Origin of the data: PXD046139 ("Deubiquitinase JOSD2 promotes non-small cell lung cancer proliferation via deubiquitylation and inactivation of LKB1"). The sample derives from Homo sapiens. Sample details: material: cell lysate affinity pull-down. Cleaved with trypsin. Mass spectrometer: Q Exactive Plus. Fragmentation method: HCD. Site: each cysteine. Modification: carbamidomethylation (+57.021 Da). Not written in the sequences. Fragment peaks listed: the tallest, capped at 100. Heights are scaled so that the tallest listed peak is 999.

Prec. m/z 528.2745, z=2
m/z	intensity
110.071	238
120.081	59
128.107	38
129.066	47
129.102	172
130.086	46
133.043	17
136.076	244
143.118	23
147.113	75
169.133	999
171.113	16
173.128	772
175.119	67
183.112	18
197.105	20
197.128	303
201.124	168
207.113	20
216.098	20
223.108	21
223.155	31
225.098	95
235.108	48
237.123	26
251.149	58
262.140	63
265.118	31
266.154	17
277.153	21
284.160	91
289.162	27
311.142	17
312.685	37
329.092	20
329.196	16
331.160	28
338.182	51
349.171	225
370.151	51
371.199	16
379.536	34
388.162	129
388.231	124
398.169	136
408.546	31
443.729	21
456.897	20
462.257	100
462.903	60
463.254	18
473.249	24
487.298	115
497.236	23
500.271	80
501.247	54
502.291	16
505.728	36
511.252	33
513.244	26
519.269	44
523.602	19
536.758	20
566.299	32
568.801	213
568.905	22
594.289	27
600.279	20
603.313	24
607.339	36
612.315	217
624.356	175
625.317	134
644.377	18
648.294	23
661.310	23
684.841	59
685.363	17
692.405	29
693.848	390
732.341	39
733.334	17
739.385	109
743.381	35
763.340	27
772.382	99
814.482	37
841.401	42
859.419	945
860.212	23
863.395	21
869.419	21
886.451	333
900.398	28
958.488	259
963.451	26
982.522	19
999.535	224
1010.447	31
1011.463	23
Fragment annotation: 147.113 y1 +K | 262.140 y2 +D | 349.171 y3 +S | 462.257 y4 +I | 625.317 y5 +Y | 772.382 y6 +F | 859.419 y7 +S | 958.488 y8 +V | 197.128 b2 +PV | 284.160 b3 +S | 594.289 b5 +FY | 129.102 y1-H2O | 130.086 y1-NH3 | 331.160 y3-H2O | 841.401 y7-H2O | 266.154 b3-H2O | 169.133 a2 | 566.299 a5 | 519.269 precursor-H2O++ | 173.128 internal IS-CO | 183.112 internal IS-H2O | 201.124 internal IS | 207.113 internal SF-CO | 235.108 internal SF | 277.153 internal YI | 398.169 internal SFY | 497.236 internal VSFY | 511.252 internal SFYI | 120.081 F immonium | 136.076 Y immonium
Peptide call: PVSFYISDK
Match confidence: 99%
Alternatives: -
PTMs: none; Monoisotopic mass: 1054.5335 Da; Intensity explained: 56%; Bonds covered: 8 of 8; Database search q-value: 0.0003; Observed mass: 1054.534 Da; Order taken from the database: none